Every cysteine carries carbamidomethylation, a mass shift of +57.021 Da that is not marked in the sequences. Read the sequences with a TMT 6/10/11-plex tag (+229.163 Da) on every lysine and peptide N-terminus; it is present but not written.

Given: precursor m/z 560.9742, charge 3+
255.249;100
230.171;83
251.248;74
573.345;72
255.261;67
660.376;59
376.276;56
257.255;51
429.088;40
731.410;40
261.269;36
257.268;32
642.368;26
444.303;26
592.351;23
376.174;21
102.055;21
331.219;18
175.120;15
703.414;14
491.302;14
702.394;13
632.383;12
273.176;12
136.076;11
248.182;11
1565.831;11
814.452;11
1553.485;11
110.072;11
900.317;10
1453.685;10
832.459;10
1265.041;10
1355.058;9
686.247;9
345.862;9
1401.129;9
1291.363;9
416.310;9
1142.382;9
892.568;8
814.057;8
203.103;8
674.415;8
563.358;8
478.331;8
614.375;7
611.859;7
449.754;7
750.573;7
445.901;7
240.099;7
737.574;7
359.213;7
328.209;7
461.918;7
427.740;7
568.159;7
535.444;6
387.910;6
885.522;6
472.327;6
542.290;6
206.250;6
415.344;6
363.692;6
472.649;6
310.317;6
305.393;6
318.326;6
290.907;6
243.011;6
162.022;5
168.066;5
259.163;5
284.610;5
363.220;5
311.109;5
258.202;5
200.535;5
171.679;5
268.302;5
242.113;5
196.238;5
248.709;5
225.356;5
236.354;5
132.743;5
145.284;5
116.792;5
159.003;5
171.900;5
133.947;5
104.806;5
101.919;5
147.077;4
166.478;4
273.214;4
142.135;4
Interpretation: TIESATEQTDK
Posterior probability: 0.99
Next best: none found
Molecular formula: C65[13C]8H123N15[15N]2O27; Precursor mass error: +1.4 ppm; Backbone bonds with an ion: 9 of 10; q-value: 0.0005; Protein: Signal recognition particle subunit SRP72 (A0A3Q2G8N8); Location: 96-106; Species: Cyprinodon variegatus; Neutral mass: 1679.901 Da
Marked peaks:
m/z 230.171: tag ion
m/z 573.345: b3
m/z 660.376: b4
m/z 376.276: y1
m/z 731.410: b5
m/z 642.368: b4-H2O
m/z 444.303: b2
m/z 592.351: y3
m/z 102.055: immonium E
m/z 331.219: b1
m/z 703.414: a5
m/z 491.302: y2
m/z 702.394: y4-H2O
m/z 632.383: a4
m/z 814.452: b6-H2O
m/z 832.459: b6
m/z 416.310: a2

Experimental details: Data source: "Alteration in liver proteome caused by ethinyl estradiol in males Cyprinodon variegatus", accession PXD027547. Sample origin: Cyprinodon variegatus. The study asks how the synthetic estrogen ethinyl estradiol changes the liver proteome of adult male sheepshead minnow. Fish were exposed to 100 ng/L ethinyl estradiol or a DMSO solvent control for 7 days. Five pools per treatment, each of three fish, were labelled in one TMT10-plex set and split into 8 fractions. The protease here was trypsin. Mass spectrometer used: LTQ Orbitrap Elite.